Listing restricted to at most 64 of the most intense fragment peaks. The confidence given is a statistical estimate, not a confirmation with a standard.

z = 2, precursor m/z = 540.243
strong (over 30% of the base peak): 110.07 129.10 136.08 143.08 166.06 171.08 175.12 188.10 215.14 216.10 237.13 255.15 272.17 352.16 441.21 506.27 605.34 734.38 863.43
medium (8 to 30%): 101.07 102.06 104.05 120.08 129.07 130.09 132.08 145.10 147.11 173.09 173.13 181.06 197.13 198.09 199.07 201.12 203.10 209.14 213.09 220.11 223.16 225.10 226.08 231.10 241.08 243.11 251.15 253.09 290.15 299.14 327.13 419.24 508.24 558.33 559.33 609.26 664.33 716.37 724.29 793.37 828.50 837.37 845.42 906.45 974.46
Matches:
- NQLDGFDDR (fairly confident)
PTMs: none
Chemical formula: C44H66N14O18
Matched intensity: 13%
Backbone bonds with an ion: 5 of 8
From protein: 26S proteasome regulatory subunit 4 homolog (RPT2, P40327)
Residues: 311-319
Protein's organism: Saccharomyces cerevisiae
Specificity: one end was not made by the enzyme
Residues whose order the peaks leave open: N1-Q2, G5-D7
What each peak is: Imm-Q 101.07 | Imm-F 120.08 | y1 175.12 | b2-H2O 225.10 | b2-NH3 226.08 | b2 243.11 | y2 290.15 | y5 609.26 | y6 724.29 | y7 837.37

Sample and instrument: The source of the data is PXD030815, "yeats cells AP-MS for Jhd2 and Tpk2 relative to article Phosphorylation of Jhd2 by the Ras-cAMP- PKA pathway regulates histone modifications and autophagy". The sample comes from Saccharomyces cerevisiae. Proteins were digested with trypsin. The mass spectrometer used was Q Exactive HF, with HCD as the fragmentation method.